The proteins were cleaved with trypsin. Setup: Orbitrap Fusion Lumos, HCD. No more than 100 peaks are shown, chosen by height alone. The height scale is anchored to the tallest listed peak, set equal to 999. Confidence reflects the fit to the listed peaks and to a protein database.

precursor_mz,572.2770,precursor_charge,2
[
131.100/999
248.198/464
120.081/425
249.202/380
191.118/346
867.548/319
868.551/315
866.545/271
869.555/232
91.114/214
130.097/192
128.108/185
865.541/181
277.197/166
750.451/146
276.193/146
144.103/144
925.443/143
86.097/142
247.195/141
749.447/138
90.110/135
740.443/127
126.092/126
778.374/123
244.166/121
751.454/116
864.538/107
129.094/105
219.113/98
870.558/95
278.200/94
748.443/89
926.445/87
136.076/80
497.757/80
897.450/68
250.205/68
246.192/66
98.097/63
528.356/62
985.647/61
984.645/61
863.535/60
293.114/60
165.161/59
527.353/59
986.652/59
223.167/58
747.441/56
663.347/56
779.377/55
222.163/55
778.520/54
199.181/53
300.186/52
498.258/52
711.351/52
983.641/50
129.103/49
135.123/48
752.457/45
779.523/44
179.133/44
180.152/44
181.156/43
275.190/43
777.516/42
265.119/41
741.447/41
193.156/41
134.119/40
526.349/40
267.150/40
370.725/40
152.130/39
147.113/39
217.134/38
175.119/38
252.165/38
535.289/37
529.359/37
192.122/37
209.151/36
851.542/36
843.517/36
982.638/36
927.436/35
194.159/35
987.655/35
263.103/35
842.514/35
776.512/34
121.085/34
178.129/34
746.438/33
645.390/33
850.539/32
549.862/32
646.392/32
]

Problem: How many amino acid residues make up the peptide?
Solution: Length: 9 residues.

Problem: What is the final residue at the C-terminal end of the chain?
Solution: Lysine, written K.

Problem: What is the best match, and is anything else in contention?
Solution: AFFDQYQPK (0.99)

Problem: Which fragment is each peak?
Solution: 120.08: imm F | 121.09: imm F iso1 | 129.10: y1-H2O | 136.08: imm Y | 147.11: y1 | 191.12: a2 | 192.12: a2 iso1 | 219.11: b2 | 244.17: y2 | 535.29: y4 | 663.35: y5 | 778.37: y6 | 779.38: y6 iso1 | 925.44: y7 | 926.45: y7 iso1

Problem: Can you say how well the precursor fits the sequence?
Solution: The theoretical value, m/z 572.2771, yields a relative error of -0.2 ppm.

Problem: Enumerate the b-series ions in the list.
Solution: b2.

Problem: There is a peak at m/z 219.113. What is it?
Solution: The ion b2 gives the peak at m/z 219.113; it corresponds to the first 2 residues (AF), charge 1+.

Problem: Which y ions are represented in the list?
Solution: y1, y2, y4, y5, y6 and y7.